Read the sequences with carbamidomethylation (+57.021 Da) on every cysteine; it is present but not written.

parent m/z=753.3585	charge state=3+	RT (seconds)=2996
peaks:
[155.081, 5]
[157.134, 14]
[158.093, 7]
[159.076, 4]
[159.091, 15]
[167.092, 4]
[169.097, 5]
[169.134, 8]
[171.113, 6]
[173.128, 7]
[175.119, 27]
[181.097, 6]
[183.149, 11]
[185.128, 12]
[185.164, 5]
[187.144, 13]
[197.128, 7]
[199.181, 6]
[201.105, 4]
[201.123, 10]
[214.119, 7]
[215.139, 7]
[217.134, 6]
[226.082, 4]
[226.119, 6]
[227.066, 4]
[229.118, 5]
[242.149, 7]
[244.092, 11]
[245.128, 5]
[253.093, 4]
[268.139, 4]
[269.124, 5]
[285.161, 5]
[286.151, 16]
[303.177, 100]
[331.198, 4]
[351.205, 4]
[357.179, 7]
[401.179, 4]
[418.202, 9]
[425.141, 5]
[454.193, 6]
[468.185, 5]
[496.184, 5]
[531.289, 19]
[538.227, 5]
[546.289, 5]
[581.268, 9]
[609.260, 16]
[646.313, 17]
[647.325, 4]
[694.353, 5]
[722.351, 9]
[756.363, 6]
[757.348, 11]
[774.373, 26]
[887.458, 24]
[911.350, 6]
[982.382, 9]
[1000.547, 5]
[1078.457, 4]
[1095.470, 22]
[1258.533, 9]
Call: IAGDDHLSNGDYLIQDLDQR
Certainty: confident, 99%
PTMs: none
Monoisotopic mass: 2257.0611 Da
Mass error: -3.3 ppm
Intensity explained: 68%
Bond coverage: 14 of 19
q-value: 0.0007
Neutral mass: 2257.054 Da
Residues the ladder does not order: I1-A2, D5-H6, S8-D11
Matched peaks: 157.134 = a2, 158.093 = y1-17, 173.128 = LS-28 internal, 175.119 = y1, 185.128 = b2, 201.123 = LS internal, 229.118 = DL internal, 242.149 = b3, 244.092 = QD internal, 253.093 = DH internal, 286.151 = y2-17, 303.177 = y2, 357.179 = b4, 401.179 = y3-17, 418.202 = y3, 425.141 = GDDH internal, 454.193 = b5-18, 531.289 = y4, 581.268 = a6, 609.260 = b6, 646.313 = y5, 694.353 = a7, 722.351 = b7, 756.363 = y6-18, 757.348 = y6-17, 774.373 = y6, 887.458 = y7, 1000.547 = y8, 1095.470 = b11, 1258.533 = b12

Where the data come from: Digestion enzyme: trypsin. The method of fragmentation was HCD.